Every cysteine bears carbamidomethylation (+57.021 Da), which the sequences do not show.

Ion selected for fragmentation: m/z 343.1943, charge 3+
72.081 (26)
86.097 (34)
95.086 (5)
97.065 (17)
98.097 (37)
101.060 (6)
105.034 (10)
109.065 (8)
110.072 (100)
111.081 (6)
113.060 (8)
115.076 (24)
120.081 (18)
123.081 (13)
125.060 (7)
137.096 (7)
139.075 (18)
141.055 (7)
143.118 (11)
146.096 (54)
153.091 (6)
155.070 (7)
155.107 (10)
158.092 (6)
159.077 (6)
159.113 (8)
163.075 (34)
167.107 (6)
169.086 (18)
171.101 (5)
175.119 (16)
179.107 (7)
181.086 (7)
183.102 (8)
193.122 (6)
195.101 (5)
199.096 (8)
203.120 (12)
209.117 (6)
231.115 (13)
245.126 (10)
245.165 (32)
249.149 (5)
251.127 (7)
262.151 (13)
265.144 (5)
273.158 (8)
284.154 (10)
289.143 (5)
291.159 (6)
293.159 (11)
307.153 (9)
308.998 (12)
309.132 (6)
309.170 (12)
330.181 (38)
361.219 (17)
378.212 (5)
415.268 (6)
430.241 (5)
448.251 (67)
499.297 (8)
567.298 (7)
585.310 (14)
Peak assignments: y1 +R at 175.119; y2 +S at 262.151; y3 +V at 361.219; y4 +S at 448.251; y5 +H at 585.310; y5(2+) at 293.159; y7(2+) +GL at 378.212; b2 +[+26.0157]-VF at 273.158; b3 +G at 330.181; y1-NH3 at 158.092; y2-NH3 at 245.126; y4-H2O at 430.241; y5-H2O at 567.298; y5-H2O(2+) at 284.154; a1 at 98.097; a2 at 245.165; immonium V at 72.081; immonium L/I at 86.097; immonium H at 110.072; immonium F at 120.081
Sequences that fit:
1) [+26.0157]-VFGLHSVSR	very likely, 90%
Mods: an acetaldehyde adduct on the N-terminus
Backbone bonds with an ion: 7 of 8
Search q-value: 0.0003
Protein's organism: Mus musculus
Observed mass: 1026.561 Da
Order not shown by the fragments: V1-F2

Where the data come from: Taxonomy: Mus musculus. The sample: material: whole brain lysate immunoprecipitate; treatment: control IgG IP; extract: gel plug in-gel tryptic digest. Enzyme: trypsin. MS2 spectra: HCD, acquired on Q Exactive Plus.